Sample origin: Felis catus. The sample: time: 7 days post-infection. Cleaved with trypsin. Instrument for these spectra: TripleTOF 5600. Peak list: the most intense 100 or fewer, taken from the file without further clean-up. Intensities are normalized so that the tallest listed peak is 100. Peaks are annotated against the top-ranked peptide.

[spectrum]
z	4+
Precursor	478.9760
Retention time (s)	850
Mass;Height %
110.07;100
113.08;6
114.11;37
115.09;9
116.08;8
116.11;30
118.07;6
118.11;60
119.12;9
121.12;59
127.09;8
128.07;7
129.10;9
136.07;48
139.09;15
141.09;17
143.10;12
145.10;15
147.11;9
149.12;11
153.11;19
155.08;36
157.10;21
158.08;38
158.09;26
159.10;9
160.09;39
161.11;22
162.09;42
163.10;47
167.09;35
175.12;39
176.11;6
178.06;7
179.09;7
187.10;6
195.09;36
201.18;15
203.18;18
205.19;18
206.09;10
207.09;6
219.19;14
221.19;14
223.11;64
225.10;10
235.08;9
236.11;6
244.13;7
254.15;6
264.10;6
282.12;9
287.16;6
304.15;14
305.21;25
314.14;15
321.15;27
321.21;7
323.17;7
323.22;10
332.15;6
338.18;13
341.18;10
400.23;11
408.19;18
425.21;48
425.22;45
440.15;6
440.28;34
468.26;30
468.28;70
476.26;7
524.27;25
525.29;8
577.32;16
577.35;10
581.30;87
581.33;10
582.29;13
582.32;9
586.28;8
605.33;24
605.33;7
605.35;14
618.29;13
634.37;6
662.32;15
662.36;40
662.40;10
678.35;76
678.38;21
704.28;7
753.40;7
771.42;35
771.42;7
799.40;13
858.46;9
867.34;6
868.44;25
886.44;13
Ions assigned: immonium H (110.07), reporter ion (114.11), reporter ion (116.11), reporter ion (118.11), reporter ion (119.12), reporter ion (121.12), immonium Y (136.07), y1-NH3 (158.09), y1 (175.12), int. GVS (244.13), int. GHS (282.12), tag ion (305.21), y2-NH3 (321.15), y2 (338.18), int. PGVS (341.18), y3-NH3 (408.19), y3 (425.21), a1 (440.28), b1 (468.28), y4 (524.27), a2 (577.35), y5 (581.30), b2 (605.33), b8²⁺ (618.29), a3 (634.37), b3 (662.36), y6 (678.35), a4 (771.42), b4 (799.40), b5-H2O (868.44), b5 (886.44)
Putative IDs: {"(+304.21)-YHGHSM(+15.99)SDPGVSYR": 0.99}
PTMs: an iTRAQ 8-plex tag on the N-terminus and oxidation on M6 | Molecular formula: C75[13C]7H121N24[15N]O26S | Monoisotopic mass: 1911.8840 Da | Precursor error: -4.8 ppm | Bonds covered: 11 of 13 | Source protein: Pyruvate dehydrogenase E1 component subunit alpha (PDHA1, A0ABI7VXN4) | Position in protein: 296-309 | Precursor neutral mass: 1911.875 Da | Order not fixed by the main ion series: M6-D8